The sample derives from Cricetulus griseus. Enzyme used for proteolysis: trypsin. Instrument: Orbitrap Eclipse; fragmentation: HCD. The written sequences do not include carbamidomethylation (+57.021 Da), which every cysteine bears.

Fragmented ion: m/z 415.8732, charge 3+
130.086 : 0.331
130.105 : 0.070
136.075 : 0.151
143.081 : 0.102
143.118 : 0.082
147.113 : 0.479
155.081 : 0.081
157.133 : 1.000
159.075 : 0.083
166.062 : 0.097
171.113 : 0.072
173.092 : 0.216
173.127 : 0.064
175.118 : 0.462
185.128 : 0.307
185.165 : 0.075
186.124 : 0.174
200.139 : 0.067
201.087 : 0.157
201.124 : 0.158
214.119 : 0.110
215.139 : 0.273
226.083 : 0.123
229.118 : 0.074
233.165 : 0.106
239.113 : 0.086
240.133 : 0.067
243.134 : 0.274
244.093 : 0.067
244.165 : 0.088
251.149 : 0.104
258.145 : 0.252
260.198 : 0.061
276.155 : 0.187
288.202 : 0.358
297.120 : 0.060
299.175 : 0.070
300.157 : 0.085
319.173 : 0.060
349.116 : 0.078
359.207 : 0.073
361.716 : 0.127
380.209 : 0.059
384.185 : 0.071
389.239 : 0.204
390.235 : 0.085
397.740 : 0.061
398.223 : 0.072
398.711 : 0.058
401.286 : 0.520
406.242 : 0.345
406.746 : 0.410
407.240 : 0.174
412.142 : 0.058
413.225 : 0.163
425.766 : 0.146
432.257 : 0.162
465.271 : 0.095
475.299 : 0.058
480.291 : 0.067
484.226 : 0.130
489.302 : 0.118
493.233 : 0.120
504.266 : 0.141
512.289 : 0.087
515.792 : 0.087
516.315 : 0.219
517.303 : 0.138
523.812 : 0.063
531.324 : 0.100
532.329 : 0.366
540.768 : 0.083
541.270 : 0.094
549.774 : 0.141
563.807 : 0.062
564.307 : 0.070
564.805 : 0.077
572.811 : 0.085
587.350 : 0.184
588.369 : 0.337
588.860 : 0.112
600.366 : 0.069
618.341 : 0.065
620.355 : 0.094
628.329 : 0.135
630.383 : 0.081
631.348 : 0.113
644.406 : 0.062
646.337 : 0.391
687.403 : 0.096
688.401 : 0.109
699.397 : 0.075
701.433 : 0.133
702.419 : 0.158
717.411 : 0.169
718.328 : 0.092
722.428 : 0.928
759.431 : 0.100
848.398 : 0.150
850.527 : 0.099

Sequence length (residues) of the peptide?
Number of residues: 10.

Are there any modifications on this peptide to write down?
The answer is no.

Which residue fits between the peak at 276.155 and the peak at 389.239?
The observed gap, 113.084, agrees with the residue mass of leucine or isoleucine (L/I), 113.084.

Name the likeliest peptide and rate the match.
{"FIHTNEDLEK": "99%"}

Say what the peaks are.
- y1-17, 130.086
- y1, 147.113
- a2, 233.165
- y2-18, 258.145
- y2, 276.155
- b3-18, 380.209
- y3, 389.239
- b3, 398.223
- y8-18^2, 484.226
- y8^2, 493.233
- y4, 504.266
- y9-18^2, 540.768
- y9-18^2+i, 541.270
- y9^2, 549.774
- y7, 848.398

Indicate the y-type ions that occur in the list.
y1, y2, y3, y4, y7, y8 and y9.

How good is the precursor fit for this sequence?
Theory gives m/z 415.8752; the error is then -4.8 ppm.

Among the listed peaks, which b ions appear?
b3.

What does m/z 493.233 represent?
Ion y8^2 is the peak at m/z 493.233: the last 8 residues (HTNEDLEK), charge 2+.